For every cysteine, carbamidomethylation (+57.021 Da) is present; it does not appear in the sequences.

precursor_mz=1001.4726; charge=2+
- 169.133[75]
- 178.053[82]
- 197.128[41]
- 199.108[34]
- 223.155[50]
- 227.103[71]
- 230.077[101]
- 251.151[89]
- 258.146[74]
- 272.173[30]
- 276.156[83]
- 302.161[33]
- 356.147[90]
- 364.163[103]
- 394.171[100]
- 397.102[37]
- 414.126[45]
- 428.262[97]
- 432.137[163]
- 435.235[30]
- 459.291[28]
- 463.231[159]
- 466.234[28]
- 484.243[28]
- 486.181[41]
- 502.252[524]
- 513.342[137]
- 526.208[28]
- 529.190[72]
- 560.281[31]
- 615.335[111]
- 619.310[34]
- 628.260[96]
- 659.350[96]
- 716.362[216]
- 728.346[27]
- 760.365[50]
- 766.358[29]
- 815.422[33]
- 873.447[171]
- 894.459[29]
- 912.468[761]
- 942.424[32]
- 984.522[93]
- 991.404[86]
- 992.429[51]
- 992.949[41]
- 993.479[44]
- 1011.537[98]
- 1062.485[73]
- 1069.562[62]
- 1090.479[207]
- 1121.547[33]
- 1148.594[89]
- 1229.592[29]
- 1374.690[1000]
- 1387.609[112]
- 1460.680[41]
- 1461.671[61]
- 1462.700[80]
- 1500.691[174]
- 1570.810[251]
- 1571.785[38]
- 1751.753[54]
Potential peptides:
1. NDSDPVPEHVPAELPEEK [confident]
PTMs: none
Formula: C86H132N22O33
Matched intensity: 71%
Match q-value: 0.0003
Protein: U3 small nucleolar RNA-associated protein 15 homolog (Utp15, Q8C7V3)
Residues the ladder does not order: N1-D2, S3-D4, P7-E8, A12-E13, P15-E16, E17-K18
Ion assignments: 276.156: y2 | 502.252: y4 | 615.335: y5 | 815.422: y7 | 912.468: y8 | 1011.537: y9 | 1148.594: y10 | 1374.690: y12 | 1570.810: y14 | 230.077: b2 | 432.137: b4 | 529.190: b5 | 628.260: b6 | 991.404: b9 | 1090.479: b10 | 1387.609: b13 | 1500.691: b14 | 258.146: y2-H2O | 484.243: y4-H2O | 894.459: y8-H2O | 414.126: b4-H2O | 1062.485: a10 | 169.133: int PV-CO | 197.128: int PV | 199.108: int PE-CO | 227.103: int PE | 356.147: int PEE | 364.163: int PEH | 463.231: int VPEH | 560.281: int PVPEH | 659.350: int PVPEHV

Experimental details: The sample was prepared from Mus musculus. Sample conditions: strain: EGFP-SSC cell line; material: spermatogonial stem cell lysate; time: 48 h differentiation co-culture; extract: biotin-streptavidin peptide pull-down, on-bead digest. Cleaved with trypsin. Analysis was carried out on Orbitrap Fusion Lumos. Note that fragments of known charge are reported as if singly charged.